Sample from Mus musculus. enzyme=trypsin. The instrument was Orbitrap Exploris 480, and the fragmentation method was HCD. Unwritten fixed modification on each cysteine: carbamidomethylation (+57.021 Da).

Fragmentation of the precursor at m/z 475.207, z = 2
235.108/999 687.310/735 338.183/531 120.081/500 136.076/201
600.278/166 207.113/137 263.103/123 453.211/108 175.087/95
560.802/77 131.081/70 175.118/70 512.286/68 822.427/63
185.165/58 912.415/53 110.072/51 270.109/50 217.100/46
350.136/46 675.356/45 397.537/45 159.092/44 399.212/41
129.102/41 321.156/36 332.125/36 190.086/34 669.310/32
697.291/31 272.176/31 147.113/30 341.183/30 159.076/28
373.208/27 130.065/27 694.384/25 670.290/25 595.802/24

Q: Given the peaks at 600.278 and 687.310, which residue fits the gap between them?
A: Subtraction gives 87.032, which matches the residue mass of serine (S) (87.032).

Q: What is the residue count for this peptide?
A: The peptide has 7 residues.

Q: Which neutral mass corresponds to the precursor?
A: 948.399 Da, the result of (m/z minus 1.00728) times 2.

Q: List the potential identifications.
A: DFSFDYR
Reliability: high

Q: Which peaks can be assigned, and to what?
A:
120.081 → imm F
136.076 → imm Y
175.118 → y1
235.108 → a2
263.103 → b2
321.156 → y2-NH3
332.125 → b3-H2O
338.183 → y2
350.136 → b3
453.211 → y3
600.278 → y4
670.290 → y5-NH3
687.310 → y5

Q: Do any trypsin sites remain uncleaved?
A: The peptide contains none.

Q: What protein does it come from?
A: Protein disulfide-isomerase A4 (Pdia4, P08003), residues 415 to 421.

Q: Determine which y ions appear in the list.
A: y1, y2, y3, y4 and y5.